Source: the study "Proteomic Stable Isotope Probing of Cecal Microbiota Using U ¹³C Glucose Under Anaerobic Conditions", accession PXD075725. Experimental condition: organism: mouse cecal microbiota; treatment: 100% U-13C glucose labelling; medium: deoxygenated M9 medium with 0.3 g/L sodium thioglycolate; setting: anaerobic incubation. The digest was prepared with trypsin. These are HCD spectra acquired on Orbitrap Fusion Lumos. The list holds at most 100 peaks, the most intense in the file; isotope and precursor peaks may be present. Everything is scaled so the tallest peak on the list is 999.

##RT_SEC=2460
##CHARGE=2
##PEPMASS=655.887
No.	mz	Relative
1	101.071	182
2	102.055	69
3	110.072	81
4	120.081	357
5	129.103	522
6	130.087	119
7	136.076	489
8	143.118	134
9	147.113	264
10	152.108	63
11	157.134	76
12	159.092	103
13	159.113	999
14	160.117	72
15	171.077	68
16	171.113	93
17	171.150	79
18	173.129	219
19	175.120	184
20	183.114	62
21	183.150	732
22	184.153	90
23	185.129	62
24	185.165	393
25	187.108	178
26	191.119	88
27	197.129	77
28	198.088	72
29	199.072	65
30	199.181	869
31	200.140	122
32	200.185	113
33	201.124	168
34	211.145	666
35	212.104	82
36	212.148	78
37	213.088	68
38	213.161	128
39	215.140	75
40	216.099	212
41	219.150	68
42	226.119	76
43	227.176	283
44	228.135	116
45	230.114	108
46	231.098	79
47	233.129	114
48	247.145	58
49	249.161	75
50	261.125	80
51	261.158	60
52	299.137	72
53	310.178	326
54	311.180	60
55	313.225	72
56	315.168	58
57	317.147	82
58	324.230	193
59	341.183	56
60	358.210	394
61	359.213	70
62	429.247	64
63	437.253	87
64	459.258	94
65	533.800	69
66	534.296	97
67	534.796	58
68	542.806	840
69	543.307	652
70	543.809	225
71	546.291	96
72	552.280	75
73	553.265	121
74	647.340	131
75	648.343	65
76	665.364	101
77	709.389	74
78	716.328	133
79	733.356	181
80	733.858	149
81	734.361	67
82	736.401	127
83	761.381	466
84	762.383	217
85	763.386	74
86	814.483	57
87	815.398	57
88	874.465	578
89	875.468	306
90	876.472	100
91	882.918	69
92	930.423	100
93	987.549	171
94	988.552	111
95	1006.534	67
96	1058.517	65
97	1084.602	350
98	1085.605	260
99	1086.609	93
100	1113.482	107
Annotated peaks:
y(1)-H2O: 129.103
y(1)-NH3: 130.087
y(1): 147.113
a(2): 199.181
a(2) iso1: 200.185
b(2): 227.176
y(2): 261.158
y(6)-H2O++: 315.168
b(3): 324.230
y(3)-NH3: 341.183
y(3): 358.210
y(3) iso1: 359.213
y(4): 459.258
y(10)-H2O++: 533.800
y(10)-NH3++: 534.296
y(10)-NH3++ iso1: 534.796
y(10)++: 542.806
y(10)++ iso1: 543.307
y(10)++ iso2: 543.809
y(5): 546.291
y(6): 647.340
y(6) iso1: 648.343
y(7): 761.381
y(7) iso1: 762.383
y(7) iso2: 763.386
y(8): 874.465
y(8) iso1: 875.468
y(8) iso2: 876.472
y(9): 987.549
y(9) iso1: 988.552
y(10): 1084.602
y(10) iso1: 1085.605
y(10) iso2: 1086.609
Interpretation: LLPLINTSTPNK 0.99
Molecular formula: C59H103N15O18 | Bonds covered: 10 of 11 | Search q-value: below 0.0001 | Measured neutral mass: 1309.759 Da